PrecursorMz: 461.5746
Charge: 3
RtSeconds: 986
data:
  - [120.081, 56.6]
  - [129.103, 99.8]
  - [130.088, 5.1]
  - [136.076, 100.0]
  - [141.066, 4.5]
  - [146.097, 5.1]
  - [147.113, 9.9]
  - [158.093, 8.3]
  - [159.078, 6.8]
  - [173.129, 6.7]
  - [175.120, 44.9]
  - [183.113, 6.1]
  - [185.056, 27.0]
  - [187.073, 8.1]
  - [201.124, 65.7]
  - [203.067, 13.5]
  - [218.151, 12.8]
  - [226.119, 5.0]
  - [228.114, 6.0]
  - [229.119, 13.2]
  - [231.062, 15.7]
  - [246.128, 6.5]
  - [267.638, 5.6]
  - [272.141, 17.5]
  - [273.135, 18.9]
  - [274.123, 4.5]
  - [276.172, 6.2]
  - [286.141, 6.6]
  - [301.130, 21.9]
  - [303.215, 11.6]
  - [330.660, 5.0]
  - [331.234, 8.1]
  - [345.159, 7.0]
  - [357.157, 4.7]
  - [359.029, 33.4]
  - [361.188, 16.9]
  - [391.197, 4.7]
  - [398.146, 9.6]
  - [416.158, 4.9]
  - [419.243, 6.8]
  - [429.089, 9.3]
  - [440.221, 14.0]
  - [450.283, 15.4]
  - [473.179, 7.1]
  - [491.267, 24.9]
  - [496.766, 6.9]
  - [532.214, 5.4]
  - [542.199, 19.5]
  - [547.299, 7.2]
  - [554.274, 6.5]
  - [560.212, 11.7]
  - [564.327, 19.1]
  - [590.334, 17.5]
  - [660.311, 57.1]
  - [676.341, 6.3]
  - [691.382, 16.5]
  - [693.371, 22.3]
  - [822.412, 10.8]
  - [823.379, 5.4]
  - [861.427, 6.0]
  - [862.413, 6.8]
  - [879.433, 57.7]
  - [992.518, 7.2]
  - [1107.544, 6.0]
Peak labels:
- 175.120: y(1) +R
- 391.197: y(3) +ES
- 691.382: b(5)
- 822.412: b(6) +M
- 879.433: b(7) +G
- 440.221: b(7)++
- 992.518: b(8) +L
- 496.766: b(8)++
- 158.093: y(1)-NH3
- 861.427: b(7)-H2O
- 862.413: b(7)-NH3
- 136.076: immonium Y
Match: KK[Carbamyl]EYVMGLESR
How sure: likely
Close rivals: none close

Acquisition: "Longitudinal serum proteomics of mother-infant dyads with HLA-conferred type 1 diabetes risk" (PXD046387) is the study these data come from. The sample was taken from Homo sapiens. Sample details: material: serum; clinical group: HLA-conferred type 1 diabetes risk. Proteins were proteolysed with trypsin. These are HCD spectra acquired on Q Exactive HF.